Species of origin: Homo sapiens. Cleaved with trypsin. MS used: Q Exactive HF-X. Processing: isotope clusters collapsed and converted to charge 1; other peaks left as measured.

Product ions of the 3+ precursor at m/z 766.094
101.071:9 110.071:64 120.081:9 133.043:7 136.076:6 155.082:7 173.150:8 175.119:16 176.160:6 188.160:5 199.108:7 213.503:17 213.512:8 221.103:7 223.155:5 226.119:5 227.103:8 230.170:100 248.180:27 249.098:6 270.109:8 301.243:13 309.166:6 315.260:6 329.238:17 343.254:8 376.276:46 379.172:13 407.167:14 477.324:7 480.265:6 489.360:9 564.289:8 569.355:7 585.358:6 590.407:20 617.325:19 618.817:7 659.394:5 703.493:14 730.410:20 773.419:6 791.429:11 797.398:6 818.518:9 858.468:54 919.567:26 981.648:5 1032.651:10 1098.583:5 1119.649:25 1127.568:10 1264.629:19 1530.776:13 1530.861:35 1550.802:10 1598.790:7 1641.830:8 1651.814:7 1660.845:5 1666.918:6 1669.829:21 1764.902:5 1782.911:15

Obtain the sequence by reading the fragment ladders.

The neutral mass is 2295.260 Da for the 3+ precursor at m/z 766.094.

y ions: C-terminus first, starting mass water plus a proton (19.018):
y1 376.276: +357.258 = K(+229.16)
y2 489.360: +113.084 = L/I
y3 590.407: +101.047 = T
y4 703.493: +113.086 = L/I
y5 818.518: +115.025 = D
y6 919.567: +101.049 = T
y7 1032.651: +113.084 = L/I
Whole peptide (MH+) minus the last y ion: 1263.62 = a gap of unknown composition

b series (read from the N-terminus; start 1.007, a proton):
b2 480.265: +479.258 = possibly S + Y, after taking off the terminal +229.16
b3 617.325: +137.060 = H
b4 730.410: +113.085 = L/I
b5 858.468: +128.058 = Q
b? 1127.568: +269.100 = a gap of unknown composition
b? 1264.629: +137.061 = H

Combined: (479.258 Da)HLQ(269.100 Da)HLTDLTLK[TMT6plex]. These steps give only the mass of each gap. Each L may be isoleucine.

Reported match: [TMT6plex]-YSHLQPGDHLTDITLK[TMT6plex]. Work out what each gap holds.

479.258 = [TMT6plex]-YS (calculated 479.258)
269.100 = PGD (calculated 269.101)
Whole peptide: calculated 2295.263 Da, measured 2295.260.

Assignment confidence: 99%
What each peak is:
230.170: tag ion
110.071: imm(H)
858.468: b5
376.276: y1
919.567: y6
730.410: b4
590.407: y3
617.325: b3
1264.629: b9
703.493: y4
407.167: internal PGDH
1032.651: y7
1127.568: b8
818.518: y5
489.360: y2
101.071: imm(Q)
270.109: internal PGD
564.289: b8^2+
309.166: b3^2+
136.076: imm(Y)
585.358: y8^2+
480.265: b2
797.398: b12^2+